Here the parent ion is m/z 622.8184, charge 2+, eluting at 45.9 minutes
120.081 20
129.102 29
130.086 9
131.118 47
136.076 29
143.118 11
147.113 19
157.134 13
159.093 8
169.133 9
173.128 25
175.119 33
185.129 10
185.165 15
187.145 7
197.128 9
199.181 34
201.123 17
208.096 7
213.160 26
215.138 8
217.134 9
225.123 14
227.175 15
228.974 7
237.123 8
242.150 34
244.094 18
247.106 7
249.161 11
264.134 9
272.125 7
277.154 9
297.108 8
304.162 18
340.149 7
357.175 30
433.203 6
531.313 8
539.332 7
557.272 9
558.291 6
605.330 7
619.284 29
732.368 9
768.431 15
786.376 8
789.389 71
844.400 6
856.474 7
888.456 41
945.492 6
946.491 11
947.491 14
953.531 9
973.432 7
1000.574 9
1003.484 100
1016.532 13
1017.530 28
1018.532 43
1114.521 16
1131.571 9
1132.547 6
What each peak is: [(175.12, "y1+ +R"), (304.16, "y2+ +E"), (433.20, "y3+ +E"), (619.28, "y4+ +W"), (732.37, "y5+ +I"), (789.39, "y6+ +G"), (888.46, "y7+ +V"), (1003.48, "y8+ +D"), (242.15, "b2+ +LQ"), (357.18, "b3+ +D"), (1114.52, "y9-NH3+"), (557.27, "y9-H2O++"), (225.12, "b2-NH3+"), (340.15, "b3-NH3+"), (272.13, "internal-DVG"), (159.09, "W immonium")]
Possible peptides:
1. LQDVGIWEER (high)
Modified residues: none
Monoisotopic mass: 1243.6197 Da
Intensity explained: 39%
Backbone bonds with an ion: 8 of 9
Precursor neutral mass: 1243.622 Da
Residues whose order the peaks leave open: L1-Q2

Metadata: Sample details: organism: Metallosphaera javensis and Candidatus Micrarchaeota ARM-1; material: whole cells; treatment: co-culture with symbiont ARM-1. Digested with trypsin. Note that the data were acquired on Orbitrap Exploris 480 with HCD fragmentation.